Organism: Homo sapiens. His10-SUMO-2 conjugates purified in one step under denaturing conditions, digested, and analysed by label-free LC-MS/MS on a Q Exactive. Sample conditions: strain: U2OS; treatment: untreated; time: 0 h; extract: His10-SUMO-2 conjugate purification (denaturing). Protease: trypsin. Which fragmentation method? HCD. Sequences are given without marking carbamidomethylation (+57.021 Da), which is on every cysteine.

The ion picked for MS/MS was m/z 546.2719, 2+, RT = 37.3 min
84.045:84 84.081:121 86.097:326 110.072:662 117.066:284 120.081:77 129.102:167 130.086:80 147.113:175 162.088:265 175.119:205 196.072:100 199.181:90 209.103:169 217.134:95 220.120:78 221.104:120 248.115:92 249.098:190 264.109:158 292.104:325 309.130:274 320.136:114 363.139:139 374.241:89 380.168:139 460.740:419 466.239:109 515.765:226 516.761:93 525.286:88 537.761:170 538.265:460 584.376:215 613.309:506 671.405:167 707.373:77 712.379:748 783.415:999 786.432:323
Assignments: 175.12 -> y1 +R; 466.24 -> y3 +QY; 613.31 -> y4 +F; 712.38 -> y5 +V; 783.42 -> y6 +A; 460.74 -> y7^2 +H; 309.13 -> b2 +(carb)-QH; 380.17 -> b3 +A; 292.10 -> b2-NH3; 363.14 -> b3-NH3; 537.76 -> precursor-NH3^2; 209.10 -> int(HA); 538.27 -> int(VFQY); 84.05 -> immonium Q-NH3; 110.07 -> immonium H; 120.08 -> immonium F
Best candidate: (carb)-QHAVFQYR
Probability: 99%
Next best: -
Elemental formula: C49H70N16O13 | Monoisotopic mass: 1090.5308 Da | Precursor mass error: -1.4 ppm | Cleavages seen: 6 of 7 | Taxon: Homo sapiens